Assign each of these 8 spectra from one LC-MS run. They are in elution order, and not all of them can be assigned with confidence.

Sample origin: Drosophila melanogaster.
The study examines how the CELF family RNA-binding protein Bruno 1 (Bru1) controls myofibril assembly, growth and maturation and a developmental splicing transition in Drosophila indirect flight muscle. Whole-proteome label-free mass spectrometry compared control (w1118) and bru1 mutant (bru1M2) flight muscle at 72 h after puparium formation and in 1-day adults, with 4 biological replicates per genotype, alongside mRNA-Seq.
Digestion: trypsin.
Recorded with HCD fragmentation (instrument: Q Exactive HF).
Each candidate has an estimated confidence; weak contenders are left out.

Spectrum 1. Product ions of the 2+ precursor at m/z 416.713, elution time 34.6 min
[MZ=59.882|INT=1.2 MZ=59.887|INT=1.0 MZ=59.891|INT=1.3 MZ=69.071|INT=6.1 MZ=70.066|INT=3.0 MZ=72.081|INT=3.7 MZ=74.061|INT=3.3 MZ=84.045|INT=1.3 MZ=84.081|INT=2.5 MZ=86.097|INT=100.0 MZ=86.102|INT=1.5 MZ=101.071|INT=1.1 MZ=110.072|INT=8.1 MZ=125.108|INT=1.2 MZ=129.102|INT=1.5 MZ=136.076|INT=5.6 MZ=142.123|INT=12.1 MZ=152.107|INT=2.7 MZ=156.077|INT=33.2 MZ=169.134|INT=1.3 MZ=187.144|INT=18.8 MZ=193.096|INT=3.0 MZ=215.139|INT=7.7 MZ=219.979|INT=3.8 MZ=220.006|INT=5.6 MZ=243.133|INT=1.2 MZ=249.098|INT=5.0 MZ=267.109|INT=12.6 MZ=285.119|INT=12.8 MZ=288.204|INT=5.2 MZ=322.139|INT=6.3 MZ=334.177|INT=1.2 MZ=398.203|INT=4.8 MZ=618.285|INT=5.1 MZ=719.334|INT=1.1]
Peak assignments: 156.077 -> y1 +H, 285.119 -> y2 +E, 398.203 -> y3 +I, 618.285 -> y5 +GY, 719.334 -> y6 +T, 215.139 -> b2 +IT, 267.109 -> y2-H2O, 187.144 -> a2, 243.133 -> internal IE, 322.139 -> internal TGY, 334.177 -> internal GYI, 74.061 -> Imm-T, 84.045 -> Imm-E-H2O, 86.097 -> Imm-L/I, 110.072 -> Imm-H, 136.076 -> Imm-Y
Candidate: ITGYIEH (confidence 98%)

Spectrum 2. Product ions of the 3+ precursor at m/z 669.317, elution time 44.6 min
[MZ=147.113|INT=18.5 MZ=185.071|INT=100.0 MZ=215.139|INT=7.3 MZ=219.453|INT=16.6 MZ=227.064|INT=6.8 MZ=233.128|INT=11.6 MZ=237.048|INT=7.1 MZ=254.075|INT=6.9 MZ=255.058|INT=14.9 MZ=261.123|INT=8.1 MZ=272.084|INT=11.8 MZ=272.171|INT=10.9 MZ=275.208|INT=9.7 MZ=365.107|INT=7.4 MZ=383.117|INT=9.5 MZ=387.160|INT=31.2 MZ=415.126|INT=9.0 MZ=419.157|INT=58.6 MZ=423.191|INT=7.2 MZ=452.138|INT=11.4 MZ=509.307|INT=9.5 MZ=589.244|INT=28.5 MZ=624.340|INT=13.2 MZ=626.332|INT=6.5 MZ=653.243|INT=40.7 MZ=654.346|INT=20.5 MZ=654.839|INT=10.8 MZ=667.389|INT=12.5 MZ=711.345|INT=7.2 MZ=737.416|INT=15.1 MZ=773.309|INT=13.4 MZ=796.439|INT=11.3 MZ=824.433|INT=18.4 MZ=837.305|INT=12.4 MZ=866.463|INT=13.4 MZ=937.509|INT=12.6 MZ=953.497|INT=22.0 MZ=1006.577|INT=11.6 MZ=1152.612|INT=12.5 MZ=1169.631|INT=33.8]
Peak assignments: -
Candidate: not identified

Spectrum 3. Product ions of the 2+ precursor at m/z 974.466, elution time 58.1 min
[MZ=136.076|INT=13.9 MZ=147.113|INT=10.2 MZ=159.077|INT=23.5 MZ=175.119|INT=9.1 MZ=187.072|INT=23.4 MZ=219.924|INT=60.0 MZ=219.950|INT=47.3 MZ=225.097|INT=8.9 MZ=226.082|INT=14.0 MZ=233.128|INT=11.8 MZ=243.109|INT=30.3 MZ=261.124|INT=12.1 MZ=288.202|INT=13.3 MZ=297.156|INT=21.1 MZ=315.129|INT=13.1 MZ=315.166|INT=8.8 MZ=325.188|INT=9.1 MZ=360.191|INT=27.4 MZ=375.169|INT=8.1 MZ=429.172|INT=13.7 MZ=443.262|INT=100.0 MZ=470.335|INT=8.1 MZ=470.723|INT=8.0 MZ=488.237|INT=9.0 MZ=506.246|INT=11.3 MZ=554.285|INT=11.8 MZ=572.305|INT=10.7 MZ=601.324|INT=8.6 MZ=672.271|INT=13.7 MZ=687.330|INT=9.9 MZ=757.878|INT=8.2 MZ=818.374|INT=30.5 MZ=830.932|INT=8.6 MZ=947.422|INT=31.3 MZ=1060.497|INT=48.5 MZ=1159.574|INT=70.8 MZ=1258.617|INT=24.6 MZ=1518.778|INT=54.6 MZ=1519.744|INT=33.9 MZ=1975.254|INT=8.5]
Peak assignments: 147.113 -> y1 +K, 443.262 -> y4 +PAQ, 572.305 -> y5 +E, 687.330 -> y6 +D, 818.374 -> y7 +M, 947.422 -> y8 +E, 1060.497 -> y9 +I, 1159.574 -> y10 +V, 1258.617 -> y11 +V, 1518.778 -> y13 +PY, 187.072 -> b2 +DA, 315.129 -> b3 +Q, 429.172 -> b4 +N, 554.285 -> y5-H2O, 672.271 -> b6-NH3, 159.077 -> a2, 233.128 -> internal PY-CO, 243.109 -> internal QN, 261.124 -> internal PY, 297.156 -> internal PAQ, 360.191 -> internal PYV, 375.169 -> internal NPY, 136.076 -> Imm-Y
Candidate: DAQNPYVVIEMDEPAQK with an M+1 precursor (confidence 99%)

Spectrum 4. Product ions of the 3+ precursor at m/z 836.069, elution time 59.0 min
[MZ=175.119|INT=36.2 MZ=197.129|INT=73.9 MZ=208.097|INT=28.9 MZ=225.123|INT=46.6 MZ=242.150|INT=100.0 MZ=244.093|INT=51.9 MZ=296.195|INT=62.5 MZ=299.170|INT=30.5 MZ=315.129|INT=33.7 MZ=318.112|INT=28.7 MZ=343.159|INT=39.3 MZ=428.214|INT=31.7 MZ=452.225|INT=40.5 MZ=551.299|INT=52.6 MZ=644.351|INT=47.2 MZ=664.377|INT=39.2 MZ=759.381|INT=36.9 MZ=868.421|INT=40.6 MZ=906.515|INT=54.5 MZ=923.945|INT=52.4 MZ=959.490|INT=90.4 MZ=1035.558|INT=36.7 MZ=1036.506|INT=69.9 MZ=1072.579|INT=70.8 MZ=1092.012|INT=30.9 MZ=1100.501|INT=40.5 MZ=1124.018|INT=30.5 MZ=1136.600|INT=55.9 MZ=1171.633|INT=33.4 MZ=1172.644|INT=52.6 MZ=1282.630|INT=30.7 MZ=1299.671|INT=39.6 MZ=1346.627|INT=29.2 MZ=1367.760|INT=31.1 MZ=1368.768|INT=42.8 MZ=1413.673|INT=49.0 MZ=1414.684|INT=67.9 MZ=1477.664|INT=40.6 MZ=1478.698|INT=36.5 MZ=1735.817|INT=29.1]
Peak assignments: 1100.501 -> y8, 1346.627 -> y10 +FV, 1477.664 -> y11 +M, 242.150 -> b2 +LQ, 1282.630 -> y10-CH4SO, 1413.673 -> y11-CH4SO, 1124.018 -> y17-NH3++, 225.123 -> b2-NH3, 1414.684 -> y11-CH4SO iso1
Candidate: LQQFFNHIMFVM[Oxidation]EQEEYKK with an M+1 precursor (confidence 50%); LQQFFN[Deamidated]HIMFVM[Oxidation]EQEEYKK (confidence 5%); none of these (confidence 45%)
The 1 Da shift has two readings: isotope or deamidation.

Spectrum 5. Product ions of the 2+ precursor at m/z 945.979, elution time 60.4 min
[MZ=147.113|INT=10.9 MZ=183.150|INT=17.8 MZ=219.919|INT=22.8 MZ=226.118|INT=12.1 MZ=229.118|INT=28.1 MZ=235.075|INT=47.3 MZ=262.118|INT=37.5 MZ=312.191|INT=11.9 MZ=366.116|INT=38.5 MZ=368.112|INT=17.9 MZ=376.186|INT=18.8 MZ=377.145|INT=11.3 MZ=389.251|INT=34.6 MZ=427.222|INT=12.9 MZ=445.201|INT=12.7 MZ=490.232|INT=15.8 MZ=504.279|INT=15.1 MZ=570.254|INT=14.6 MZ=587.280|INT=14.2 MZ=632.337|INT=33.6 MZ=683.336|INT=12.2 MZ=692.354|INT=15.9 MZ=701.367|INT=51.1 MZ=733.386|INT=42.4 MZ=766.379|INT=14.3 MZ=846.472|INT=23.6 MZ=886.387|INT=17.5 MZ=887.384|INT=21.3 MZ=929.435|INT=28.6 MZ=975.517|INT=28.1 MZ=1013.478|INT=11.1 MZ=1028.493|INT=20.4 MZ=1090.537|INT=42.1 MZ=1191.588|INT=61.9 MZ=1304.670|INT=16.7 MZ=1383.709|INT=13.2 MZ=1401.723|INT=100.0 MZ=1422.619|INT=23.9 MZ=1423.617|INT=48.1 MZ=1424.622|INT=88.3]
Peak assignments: 147.113 -> y1 +K, 389.251 -> y3 +GK[Carbamidomethyl], 504.279 -> y4 +D, 632.337 -> y6 +GA, 733.386 -> y7 +T, 846.472 -> y8 +L, 975.517 -> y9 +E, 1090.537 -> y10 +D, 1191.588 -> y11 +T, 1304.670 -> y12 +L, 1401.723 -> y13 +P, 701.367 -> y13++, 229.118 -> b2 +LD, 376.186 -> b3 +F, 490.232 -> b4 +N, 587.280 -> b5 +P, 1383.709 -> y13-H2O, 692.354 -> y13-H2O++, 570.254 -> b5-NH3, 683.336 -> b6-NH3, 262.118 -> internal FN, 312.191 -> internal PLT, 377.145 -> internal DFN, 427.222 -> internal PLTD
Candidate: LDFNPLTDELTGADGK[Carbamidomethyl]K (confidence 75%); none of these (confidence 25%)

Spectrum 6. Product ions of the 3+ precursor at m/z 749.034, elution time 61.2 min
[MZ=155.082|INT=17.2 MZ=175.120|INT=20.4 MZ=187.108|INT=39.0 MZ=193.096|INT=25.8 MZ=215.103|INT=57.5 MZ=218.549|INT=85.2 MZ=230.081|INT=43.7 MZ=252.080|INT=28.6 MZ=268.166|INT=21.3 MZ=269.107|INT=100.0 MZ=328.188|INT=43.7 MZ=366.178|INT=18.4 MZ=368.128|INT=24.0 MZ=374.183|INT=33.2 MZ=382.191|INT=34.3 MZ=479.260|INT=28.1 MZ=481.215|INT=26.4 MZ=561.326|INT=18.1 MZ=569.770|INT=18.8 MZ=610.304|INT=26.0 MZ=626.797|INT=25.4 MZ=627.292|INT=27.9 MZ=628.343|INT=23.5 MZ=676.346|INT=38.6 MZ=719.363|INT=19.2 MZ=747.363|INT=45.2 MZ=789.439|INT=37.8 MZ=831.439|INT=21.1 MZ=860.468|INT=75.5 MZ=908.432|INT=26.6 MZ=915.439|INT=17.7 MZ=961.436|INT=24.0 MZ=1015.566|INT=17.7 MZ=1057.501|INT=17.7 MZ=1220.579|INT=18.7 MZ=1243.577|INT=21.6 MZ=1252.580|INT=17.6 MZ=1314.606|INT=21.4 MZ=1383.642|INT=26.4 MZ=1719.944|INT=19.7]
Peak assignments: 561.326 -> y5, 676.346 -> y6 +D, 789.439 -> y7 +I, 860.468 -> y8 +A, 1220.579 -> y11 +DNM, 269.107 -> b2 +MH, 382.191 -> b3 +L, 610.304 -> b5 +ID, 747.363 -> b6 +H, 374.183 -> b6++, 569.770 -> b9++ +IYD, 1252.580 -> b10 +N, 626.797 -> b10++, 1383.642 -> b11 +M, 719.363 -> a6, 366.178 -> internal IDH, 479.260 -> internal HLID
Candidate: MHLIDHIYDNMAIDEATIK with an M+2 precursor (confidence 99%)

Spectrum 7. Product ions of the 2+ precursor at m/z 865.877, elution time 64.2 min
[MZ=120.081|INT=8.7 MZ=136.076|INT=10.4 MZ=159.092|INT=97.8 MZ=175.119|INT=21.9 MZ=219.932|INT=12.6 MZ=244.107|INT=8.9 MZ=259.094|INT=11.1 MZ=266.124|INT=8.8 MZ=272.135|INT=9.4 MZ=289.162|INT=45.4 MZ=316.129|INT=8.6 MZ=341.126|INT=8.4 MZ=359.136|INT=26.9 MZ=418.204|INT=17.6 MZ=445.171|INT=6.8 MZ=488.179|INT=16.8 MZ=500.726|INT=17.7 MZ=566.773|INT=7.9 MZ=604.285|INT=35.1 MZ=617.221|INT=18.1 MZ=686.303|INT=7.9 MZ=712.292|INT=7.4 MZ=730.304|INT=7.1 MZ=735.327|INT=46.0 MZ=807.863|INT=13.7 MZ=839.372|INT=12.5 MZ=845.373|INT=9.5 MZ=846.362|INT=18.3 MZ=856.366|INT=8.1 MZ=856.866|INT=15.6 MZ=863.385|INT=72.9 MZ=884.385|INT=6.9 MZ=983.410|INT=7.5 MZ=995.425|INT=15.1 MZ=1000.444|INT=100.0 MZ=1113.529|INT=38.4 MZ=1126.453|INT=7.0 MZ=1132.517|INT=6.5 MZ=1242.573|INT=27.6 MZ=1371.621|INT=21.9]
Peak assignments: 175.119 -> y1 +R, 289.162 -> y2 +N, 418.204 -> y3 +E, 604.285 -> y4 +W, 735.327 -> y5 +M, 863.385 -> y6 +Q, 1000.444 -> y7 +H, 500.726 -> y7++, 1113.529 -> y8 +L, 1242.573 -> y9 +E, 1371.621 -> y10 +E, 807.863 -> y12++ +GW, 359.136 -> b3 +DGW, 488.179 -> b4 +E, 617.221 -> b5 +E, 730.304 -> b6 +L, 995.425 -> b8 +HQ, 272.135 -> y2-NH3, 845.373 -> y6-H2O, 846.362 -> y6-NH3, 983.410 -> y7-NH3, 341.126 -> b3-H2O, 712.292 -> b6-H2O, 856.366 -> parent-H2O++, 856.866 -> parent-NH3++, 244.107 -> internal GW, 259.094 -> internal EE, 266.124 -> internal HQ, 316.129 -> internal WE, 445.171 -> internal WEE, 159.092 -> Imm-W
Candidate: DGWEELHQMWENR with an M+1 precursor (confidence 99%)

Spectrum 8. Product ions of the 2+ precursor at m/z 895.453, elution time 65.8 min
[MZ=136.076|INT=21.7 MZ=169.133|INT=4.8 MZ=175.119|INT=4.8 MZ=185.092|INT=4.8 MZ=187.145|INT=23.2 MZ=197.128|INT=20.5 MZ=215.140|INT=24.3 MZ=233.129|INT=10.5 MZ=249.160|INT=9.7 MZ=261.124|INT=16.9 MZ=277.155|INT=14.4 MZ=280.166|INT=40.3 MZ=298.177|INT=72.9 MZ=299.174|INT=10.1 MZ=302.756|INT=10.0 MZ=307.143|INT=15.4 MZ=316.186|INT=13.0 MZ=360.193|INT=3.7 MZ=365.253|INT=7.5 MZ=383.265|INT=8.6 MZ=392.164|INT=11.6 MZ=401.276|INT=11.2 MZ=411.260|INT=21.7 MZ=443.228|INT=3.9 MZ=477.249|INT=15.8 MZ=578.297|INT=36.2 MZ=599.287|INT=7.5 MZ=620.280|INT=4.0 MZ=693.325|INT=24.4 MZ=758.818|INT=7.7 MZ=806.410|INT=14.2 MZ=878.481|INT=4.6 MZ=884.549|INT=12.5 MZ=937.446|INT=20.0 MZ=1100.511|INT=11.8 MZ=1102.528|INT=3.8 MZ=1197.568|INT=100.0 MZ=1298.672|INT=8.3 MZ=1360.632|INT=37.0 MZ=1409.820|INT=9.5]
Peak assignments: 307.143 -> y2 +C[Carbamidomethyl]K, 477.249 -> y4 +GL, 578.297 -> y5 +T, 693.325 -> y6 +D, 806.410 -> y7 +I, 937.446 -> y8 +M, 1100.511 -> y9 +Y, 1197.568 -> y10 +P, 599.287 -> y10++, 1360.632 -> y11 +Y, 215.140 -> b2 +LT, 316.186 -> b3 +T, 197.128 -> b2-H2O, 298.177 -> b3-H2O, 411.260 -> b4-H2O, 187.145 -> a2, 233.129 -> internal YP-CO, 249.160 -> internal IY-CO, 261.124 -> internal YP, 277.155 -> internal IY, 392.164 -> internal PYM, 620.280 -> internal PYMID, 136.076 -> Imm-Y
Candidate: LTTIYPYMIDTGLC[Carbamidomethyl]K with an M+1 precursor (confidence 99%)